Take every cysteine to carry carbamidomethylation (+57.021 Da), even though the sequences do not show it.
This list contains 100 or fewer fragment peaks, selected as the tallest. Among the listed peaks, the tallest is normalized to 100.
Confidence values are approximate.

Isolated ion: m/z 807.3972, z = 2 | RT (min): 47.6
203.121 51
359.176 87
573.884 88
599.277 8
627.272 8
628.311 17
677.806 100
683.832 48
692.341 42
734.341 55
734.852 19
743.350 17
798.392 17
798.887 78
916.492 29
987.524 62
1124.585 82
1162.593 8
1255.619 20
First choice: MVQMHANQREEIK (99%)
Elemental formula: C66H112N22O21S2
Monoisotopic mass: 1612.7814 Da
Error: -0.9 ppm
Species: Pseudomonas putida
Precursor neutral mass: 1612.780 Da
Peak identities:
a2	203.121
b3	359.176
a5	599.277
b5	627.272
y10++	628.311
b11++	677.806
y11-NH3++	683.832
y11++	692.341
b12++	734.341
precursor-H2O++	798.392
precursor-NH3++	798.887
y7	916.492
y8	987.524
y9	1124.585
y10	1255.619

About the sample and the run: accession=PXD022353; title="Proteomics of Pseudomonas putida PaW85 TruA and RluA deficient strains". The sample analysed here came from Pseudomonas putida KT2440. Sample conditions: strain: PaW85 (KT2440 isogenic); material: whole cells; genotype: truA deletion; medium: M9 glucose + casamino acids; time: mid-log phase. Peptides were produced with trypsin as the protease. Mass spectrometer used: LTQ Orbitrap XL.